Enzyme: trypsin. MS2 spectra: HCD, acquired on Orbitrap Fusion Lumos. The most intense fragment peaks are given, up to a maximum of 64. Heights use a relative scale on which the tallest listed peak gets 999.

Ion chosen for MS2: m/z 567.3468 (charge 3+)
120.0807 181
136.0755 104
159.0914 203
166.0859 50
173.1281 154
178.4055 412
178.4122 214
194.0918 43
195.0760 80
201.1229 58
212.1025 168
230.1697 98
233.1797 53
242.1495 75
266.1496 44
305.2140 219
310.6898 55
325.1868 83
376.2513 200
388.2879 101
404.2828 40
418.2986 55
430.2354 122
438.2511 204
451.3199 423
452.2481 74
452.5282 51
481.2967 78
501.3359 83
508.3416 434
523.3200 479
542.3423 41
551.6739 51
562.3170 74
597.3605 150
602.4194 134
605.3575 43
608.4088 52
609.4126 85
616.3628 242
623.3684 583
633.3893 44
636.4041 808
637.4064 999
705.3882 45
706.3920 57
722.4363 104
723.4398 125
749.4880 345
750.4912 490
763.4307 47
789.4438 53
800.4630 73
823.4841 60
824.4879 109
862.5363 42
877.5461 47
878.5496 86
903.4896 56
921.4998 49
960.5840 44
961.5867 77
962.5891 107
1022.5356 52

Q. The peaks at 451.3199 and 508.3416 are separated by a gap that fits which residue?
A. Measured gap 57.0217 versus residue mass 57.0215: a match to glycine (G).

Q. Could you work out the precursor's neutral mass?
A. 1699.019 Da = 3 × (m/z − 1.00728).

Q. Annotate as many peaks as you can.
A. [(451.3199, "y1"), (508.3416, "y2"), (623.3684, "y3"), (722.4363, "y4"), (823.4841, "y5"), (376.2513, "b1"), (523.3200, "b2"), (636.4041, "b3"), (749.4880, "b4"), (877.5461, "b5"), (605.3575, "y3-H2O"), (960.5840, "b6-H2O"), (608.4088, "a3"), (120.0807, "imm. F"), (305.2140, "whole tag")]

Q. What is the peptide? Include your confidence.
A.
  [TMTpro]-AFLLQTVDGK[TMTpro] (99%)

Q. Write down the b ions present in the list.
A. b1, b2, b3, b4 and b5.

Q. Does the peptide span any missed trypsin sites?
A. The peptide contains none.